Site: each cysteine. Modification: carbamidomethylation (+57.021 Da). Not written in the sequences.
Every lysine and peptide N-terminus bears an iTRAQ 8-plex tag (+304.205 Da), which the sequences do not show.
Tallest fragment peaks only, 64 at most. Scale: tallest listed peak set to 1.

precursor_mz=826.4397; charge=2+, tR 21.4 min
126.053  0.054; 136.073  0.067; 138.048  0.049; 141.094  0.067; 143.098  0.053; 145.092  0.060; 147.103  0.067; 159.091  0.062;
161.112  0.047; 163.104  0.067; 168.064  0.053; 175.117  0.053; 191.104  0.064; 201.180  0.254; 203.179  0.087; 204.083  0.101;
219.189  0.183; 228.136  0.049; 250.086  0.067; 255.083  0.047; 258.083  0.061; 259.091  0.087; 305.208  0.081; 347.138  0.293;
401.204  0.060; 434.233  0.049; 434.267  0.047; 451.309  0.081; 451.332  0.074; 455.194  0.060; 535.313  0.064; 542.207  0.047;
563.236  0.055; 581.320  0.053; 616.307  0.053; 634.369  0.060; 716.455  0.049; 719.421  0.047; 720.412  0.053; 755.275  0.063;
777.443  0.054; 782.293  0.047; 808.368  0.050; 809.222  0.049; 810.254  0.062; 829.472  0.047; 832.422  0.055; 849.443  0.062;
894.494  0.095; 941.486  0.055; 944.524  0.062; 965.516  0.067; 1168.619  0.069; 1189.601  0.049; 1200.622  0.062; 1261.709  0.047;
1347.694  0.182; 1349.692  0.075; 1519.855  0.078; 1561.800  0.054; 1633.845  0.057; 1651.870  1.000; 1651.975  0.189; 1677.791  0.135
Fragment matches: 175.12 is y1 +R | 616.31 is y5 | 581.32 is b2 +FE | 894.49 is b5 +EAI | 965.52 is b6 +A | 1349.69 is b10
First choice: FEEAIAAPESQR
Est. probability: 0.90
Elemental formula: C65[13C]7H114N19[15N]O24 | Error: +7.8 ppm | Intensity explained: 7% | Cleavages seen: 6 of 11 | Neutral mass: 1650.865 Da | Residues the ladder does not order: F1-E2, E3-I5, P8-S10

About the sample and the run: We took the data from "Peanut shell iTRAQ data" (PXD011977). The sample was prepared from Arachis hypogaea. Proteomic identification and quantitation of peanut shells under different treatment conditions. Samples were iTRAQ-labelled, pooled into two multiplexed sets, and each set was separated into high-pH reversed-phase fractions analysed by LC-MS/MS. The sample: run type: fraction series; material: shell; extract: high-pH reversed-phase peptide fraction; itraq channels: mixed treatment conditions. Proteolysis: trypsin. These spectra were measured on TripleTOF 5600.